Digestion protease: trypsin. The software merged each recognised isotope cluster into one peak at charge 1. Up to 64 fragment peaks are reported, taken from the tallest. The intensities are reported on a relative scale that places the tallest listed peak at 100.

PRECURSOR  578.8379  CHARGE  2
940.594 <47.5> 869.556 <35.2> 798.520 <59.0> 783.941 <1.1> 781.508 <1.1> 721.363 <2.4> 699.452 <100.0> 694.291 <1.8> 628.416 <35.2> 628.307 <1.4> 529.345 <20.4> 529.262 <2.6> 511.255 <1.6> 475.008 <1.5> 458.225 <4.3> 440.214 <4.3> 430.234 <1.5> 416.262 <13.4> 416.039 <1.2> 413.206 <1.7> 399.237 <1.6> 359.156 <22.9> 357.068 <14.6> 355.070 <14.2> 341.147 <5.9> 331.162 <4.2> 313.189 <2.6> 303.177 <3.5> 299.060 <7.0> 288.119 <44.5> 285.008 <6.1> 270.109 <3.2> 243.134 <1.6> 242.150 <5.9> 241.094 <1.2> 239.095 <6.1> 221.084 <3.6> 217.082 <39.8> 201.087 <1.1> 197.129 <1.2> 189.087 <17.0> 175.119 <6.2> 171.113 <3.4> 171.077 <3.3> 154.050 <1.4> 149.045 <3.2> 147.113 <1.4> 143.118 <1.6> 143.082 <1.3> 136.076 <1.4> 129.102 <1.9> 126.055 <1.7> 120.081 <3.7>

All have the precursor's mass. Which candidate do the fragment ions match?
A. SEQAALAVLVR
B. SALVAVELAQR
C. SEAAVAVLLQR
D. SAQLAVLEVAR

The answer is C, SEAAVAVLLQR. b and y ions with a match: 3 for A, 2 for B, 14 for C and 1 for D.

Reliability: very high, 99%
What each peak is: internal-AA (143.08), internal-AV-CO (143.12), internal-AV (171.11), y1 (175.12), a2 (189.09), internal-EA (201.09), b2 (217.08), internal-LQ (242.15), b3-H2O (270.11), b3 (288.12), y2 (303.18), internal-AAVA (313.19), a4 (331.16), b4-H2O (341.15), b4 (359.16), y3-NH3 (399.24), y3 (416.26), b5-H2O (440.21), b5 (458.23), b6-H2O (511.26), b6 (529.26), y4 (529.35), y5 (628.42), y6 (699.45), y7 (798.52), y8 (869.56), y9 (940.59)